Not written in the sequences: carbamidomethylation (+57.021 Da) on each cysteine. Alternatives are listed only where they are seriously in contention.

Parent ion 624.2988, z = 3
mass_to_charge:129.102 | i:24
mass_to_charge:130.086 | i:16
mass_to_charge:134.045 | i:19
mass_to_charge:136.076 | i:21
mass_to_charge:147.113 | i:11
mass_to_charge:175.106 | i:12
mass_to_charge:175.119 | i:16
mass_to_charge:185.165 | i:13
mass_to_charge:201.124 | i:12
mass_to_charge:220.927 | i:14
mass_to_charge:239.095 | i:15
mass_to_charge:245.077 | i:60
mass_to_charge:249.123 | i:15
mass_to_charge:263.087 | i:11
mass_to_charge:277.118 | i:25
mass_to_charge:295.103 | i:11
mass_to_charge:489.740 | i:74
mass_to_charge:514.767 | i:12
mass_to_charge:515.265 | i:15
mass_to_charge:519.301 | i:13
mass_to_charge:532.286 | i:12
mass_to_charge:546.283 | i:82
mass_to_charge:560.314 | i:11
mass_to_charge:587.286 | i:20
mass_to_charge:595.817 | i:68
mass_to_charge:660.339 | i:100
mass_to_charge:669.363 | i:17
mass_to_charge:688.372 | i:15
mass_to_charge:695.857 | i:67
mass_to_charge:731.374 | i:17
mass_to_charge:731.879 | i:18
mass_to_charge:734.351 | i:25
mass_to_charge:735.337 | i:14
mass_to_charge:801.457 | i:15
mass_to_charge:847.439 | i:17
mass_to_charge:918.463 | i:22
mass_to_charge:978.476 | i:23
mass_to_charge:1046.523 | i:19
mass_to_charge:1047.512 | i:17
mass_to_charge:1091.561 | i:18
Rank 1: VHEREQQALVEAAFED
Confidence: 90%
Lower-ranked matches: none
Elemental formula: C80H123N23O29; Calculated mass: 1869.8857 Da; Error: -5.9 ppm; Bond coverage: 8 of 15; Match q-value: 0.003; Protein match: 2-oxoglutarate dehydrogenase, E1 component (SucA) (sucA, Q0RD67); Organism: Frankia alni; Neutral mass: 1869.875 Da; Stretches of unproven order: V1-A8
Annotated peaks: 134.045 is y1, 245.077 is y2-H2O, 249.123 is FE-CO internal, 263.087 is y2, 277.118 is FE internal, 489.740 is b8(2+), 546.283 is b9(2+), 595.817 is b10(2+), 660.339 is b11(2+), 695.857 is b12(2+), 731.374 is b13(2+), 731.879 is b13(2+)+i, 978.476 is b8, 1091.561 is b9

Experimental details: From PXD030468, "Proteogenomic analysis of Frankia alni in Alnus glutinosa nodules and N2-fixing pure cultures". Organism: Frankia alni. Sample details: strain: ACN14a. Digestion protease: trypsin. The mass spectrometer was Q Exactive HF.